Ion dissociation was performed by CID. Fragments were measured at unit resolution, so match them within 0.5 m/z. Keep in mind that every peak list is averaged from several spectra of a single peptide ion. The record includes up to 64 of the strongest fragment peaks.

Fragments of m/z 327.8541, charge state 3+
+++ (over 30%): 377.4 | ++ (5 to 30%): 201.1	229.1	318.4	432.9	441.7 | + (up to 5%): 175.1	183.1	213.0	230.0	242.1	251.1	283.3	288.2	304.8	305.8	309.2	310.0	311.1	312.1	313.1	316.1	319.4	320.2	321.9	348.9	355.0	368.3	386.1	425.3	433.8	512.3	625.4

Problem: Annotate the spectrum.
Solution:
ion	m/z
y(4)	512.3
y(5)(2+) +L	313.1
y(7)(2+) +GA	377.4
y(8)(2+) +E	441.7
b(2) +VE	229.1
y(7)-H2O(2+)	368.3
y(8)-H2O(2+)	432.9
a(2)	201.1
precursor-H2O(3+)	321.9

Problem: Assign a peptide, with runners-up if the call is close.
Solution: VEGALSHLR, probability 99%

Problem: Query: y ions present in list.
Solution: y4, y5, y7 and y8.

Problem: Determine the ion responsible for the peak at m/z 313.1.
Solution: Peak m/z 313.1 -> y(5)(2+): the last 5 residues (LSHLR), charge 2+.

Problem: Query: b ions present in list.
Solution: b2.